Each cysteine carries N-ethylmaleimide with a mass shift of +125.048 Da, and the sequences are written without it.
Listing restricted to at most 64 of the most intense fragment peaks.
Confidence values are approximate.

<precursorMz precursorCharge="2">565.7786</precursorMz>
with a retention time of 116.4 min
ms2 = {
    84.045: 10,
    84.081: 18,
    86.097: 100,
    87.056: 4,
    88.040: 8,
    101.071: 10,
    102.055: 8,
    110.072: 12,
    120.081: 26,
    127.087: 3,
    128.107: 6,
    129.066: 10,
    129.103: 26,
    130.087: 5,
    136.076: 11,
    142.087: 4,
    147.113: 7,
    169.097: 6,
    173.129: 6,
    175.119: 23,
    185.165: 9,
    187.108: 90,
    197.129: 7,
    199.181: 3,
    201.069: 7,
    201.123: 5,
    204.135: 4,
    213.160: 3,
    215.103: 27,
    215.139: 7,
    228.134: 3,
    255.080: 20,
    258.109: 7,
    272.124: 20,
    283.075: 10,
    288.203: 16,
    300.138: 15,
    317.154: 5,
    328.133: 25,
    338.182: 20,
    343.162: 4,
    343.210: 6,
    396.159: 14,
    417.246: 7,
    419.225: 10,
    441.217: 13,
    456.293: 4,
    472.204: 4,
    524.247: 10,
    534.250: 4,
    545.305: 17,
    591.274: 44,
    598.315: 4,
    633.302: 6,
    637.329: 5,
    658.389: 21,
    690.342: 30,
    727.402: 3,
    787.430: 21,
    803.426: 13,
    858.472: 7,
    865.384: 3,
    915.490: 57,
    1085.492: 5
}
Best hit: CVLVGDGGTGK
Chance of being right: 0.99
Mods: only the fixed ones
Monoisotopic mass: 1129.5438 Da
Explained intensity: 48%
Source protein: GTP-binding nuclear protein Ran (Ran, Q9VZ23)
Location: 13-23
Species: Drosophila melanogaster
Assigned peaks: {"y1": 147.113, "y2": 204.135, "y5": 419.225, "y6": 534.250, "y7": 591.274, "y8": 690.342, "y9": 803.426, "b2": 328.133, "b3": 441.217, "y1-H2O": 129.103, "y1-NH3": 130.087, "y2-NH3": 187.108, "a1": 201.069, "a2": 300.138, "internal VGD": 272.124, "immonium K-NH3": 84.081, "immonium L/I": 86.097, "immonium D": 88.040}

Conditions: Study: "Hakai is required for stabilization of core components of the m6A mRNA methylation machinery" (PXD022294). The sample is from Drosophila melanogaster. Proteins were cut into peptides with trypsin. MS2 spectra: HCD, acquired on Q Exactive Plus.